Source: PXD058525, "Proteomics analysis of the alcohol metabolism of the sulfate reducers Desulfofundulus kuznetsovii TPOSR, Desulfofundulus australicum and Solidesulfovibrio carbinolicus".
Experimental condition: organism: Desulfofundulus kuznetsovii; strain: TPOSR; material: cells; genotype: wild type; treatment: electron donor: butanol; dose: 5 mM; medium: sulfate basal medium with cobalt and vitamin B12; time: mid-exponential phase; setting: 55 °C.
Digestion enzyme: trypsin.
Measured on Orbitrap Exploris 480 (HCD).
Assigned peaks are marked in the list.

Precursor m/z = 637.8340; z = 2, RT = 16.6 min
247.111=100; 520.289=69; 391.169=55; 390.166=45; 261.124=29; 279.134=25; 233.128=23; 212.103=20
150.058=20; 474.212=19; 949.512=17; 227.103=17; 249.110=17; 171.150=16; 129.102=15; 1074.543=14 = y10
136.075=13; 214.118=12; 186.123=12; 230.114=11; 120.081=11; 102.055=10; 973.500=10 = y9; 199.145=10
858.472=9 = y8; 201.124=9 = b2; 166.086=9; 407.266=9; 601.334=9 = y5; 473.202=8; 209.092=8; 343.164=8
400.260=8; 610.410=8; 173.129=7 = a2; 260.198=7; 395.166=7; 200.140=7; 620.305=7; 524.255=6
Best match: VTTDGSITDIPR
Est. probability: 0.90
PTMs: none | Monoisotopic mass: 1273.6514 Da | Error: +1.6 ppm | Cleavages seen: 4 of 11 | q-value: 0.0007 | Termini: one end was not made by the enzyme | Order not shown by the fragments: V1-T2, G5-I7, T8-R12